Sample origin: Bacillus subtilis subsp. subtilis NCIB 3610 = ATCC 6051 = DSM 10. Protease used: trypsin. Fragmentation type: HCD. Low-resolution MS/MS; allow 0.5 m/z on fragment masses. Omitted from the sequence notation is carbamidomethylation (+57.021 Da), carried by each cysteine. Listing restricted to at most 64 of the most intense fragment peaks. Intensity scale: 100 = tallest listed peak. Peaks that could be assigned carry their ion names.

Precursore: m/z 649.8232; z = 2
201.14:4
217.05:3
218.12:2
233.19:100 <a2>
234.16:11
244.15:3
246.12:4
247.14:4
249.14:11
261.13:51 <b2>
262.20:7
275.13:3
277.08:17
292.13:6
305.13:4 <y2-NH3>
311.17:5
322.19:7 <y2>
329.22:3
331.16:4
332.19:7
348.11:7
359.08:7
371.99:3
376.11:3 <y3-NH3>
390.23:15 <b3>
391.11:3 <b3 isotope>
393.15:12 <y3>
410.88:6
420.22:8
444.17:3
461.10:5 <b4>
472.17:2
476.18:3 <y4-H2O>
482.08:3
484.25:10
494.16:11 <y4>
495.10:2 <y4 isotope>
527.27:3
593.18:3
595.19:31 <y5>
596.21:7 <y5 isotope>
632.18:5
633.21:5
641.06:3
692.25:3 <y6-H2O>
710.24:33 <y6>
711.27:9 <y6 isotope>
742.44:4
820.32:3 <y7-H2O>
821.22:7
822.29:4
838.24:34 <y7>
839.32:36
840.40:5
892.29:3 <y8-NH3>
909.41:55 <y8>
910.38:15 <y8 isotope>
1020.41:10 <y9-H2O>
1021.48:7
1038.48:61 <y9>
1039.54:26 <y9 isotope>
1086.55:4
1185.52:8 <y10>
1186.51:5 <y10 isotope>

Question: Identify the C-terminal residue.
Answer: R, that is, arginine.

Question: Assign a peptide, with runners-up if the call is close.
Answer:
1) LFEAQDTTAFR (prob. 99%)

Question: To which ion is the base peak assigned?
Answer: m/z 233.19 is labelled a2, which refers to the first 2 residues (LF), charge 1+, minus CO.